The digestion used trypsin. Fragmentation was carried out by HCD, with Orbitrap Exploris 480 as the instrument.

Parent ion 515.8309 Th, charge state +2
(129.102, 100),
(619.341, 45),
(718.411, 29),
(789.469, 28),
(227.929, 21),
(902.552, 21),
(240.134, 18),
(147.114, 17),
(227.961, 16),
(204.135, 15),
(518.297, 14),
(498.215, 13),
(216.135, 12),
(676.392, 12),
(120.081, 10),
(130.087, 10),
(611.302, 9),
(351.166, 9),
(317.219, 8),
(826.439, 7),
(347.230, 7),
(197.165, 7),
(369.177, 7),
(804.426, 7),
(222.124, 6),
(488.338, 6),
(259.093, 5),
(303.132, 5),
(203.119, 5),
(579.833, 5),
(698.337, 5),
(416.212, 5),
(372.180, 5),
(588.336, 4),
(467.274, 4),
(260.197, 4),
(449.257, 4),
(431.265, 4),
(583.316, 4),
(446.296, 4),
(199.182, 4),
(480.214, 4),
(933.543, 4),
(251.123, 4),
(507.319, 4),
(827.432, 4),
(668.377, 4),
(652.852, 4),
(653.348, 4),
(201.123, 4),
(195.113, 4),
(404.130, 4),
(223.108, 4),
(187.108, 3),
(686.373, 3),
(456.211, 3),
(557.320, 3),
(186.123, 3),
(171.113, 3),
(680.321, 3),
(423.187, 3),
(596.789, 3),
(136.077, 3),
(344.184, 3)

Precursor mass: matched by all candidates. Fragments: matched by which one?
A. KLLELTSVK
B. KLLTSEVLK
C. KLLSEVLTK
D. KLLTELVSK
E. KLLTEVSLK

KLLTEVSLK, candidate E. Ion types: b and y; matched: 4 for A, 5 for B, 4 for C, 5 for D and 7 for E.

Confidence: 99%
Fragment matches: 129.102 y1-H2O, 130.087 y1-NH3, 147.114 y1, 260.197 y2, 347.230 y3, 446.296 y4, 507.319 precursor-NH3++, 557.320 y5-H2O, 676.392 y6, 789.469 y7, 902.552 y8